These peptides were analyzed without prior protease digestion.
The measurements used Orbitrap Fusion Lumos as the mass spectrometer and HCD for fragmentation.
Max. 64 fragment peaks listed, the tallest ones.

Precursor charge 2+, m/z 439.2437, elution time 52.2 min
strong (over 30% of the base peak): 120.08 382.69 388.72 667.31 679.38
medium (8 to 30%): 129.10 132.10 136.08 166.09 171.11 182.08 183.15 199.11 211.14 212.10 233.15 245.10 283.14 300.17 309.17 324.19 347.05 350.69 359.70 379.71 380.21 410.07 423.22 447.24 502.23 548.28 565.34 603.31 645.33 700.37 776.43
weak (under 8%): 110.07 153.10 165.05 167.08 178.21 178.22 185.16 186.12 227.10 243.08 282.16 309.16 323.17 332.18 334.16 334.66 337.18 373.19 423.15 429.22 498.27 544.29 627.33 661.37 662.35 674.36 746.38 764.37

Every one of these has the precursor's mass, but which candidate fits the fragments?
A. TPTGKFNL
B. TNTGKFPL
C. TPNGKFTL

C: TPNGKFTL. Matching b and y ions: 6 for A, 4 for B and 11 for C.

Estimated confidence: 99%
Ion assignments: 388.72 y7++, 679.38 y6, 120.08 immonium F, 171.11 a2, 565.34 y5, 132.10 y1, 199.11 b2, 447.24 internal-NGKF, 380.21 y7-NH3++, 379.71 y7-H2O++, 300.17 internal-NGK, 776.43 y7, 645.33 b6, 233.15 y2, 212.10 internal-PN, 498.27 b5, 627.33 b6-H2O, 323.17 b6++, 661.37 y6-H2O, 544.29 internal-PNGKF, 662.35 y6-NH3, 746.38 b7, 186.12 internal-GK